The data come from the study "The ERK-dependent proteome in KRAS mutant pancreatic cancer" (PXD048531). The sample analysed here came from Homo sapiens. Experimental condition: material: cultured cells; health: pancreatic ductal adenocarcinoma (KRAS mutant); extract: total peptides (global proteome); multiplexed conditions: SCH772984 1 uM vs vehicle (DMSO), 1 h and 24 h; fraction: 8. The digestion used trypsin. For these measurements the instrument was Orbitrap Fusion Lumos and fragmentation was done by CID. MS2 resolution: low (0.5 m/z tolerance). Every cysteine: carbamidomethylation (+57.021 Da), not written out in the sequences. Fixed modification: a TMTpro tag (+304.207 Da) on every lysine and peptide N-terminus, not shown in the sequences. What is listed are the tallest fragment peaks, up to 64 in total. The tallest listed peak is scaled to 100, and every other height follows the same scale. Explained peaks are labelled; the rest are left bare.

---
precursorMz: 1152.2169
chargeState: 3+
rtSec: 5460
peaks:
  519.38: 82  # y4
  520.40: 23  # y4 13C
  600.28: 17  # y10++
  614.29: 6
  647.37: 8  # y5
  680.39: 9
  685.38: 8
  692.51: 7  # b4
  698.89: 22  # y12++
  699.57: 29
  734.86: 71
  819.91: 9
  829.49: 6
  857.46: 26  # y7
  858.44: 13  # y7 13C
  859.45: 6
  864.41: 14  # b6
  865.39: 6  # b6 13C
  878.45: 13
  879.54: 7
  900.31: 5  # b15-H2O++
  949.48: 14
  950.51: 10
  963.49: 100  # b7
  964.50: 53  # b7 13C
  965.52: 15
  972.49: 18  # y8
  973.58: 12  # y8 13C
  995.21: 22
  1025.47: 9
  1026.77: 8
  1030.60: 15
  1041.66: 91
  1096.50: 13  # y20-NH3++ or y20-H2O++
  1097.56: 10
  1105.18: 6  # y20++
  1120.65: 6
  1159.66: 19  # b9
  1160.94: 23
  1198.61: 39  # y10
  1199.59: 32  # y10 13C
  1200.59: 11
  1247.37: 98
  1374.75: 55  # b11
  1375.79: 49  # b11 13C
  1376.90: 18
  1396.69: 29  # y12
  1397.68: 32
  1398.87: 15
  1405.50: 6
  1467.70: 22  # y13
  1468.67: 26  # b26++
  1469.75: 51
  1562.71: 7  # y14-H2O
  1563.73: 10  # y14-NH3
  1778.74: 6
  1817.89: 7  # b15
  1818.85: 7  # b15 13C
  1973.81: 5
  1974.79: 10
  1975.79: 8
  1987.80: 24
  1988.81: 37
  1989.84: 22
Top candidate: GCGLGDVPVSQPCGEGIAPTPEDPLQPSCR
Chance of being right: 0.90
Other contenders: nothing close
PTMs: only the fixed ones; Elemental formula: C138[13C]7H233N39[15N]2O50S3; Precursor mass error: +0.0 ppm; Bonds covered: 14 of 29; Protein's organism: Homo sapiens; Precursor neutral mass: 3453.629 Da; Order taken from the database: G1-L4, G5-D6, P8-V9, P12-E15, G16-I17, P19-T20, P21-E22, P24-L25, P27-R30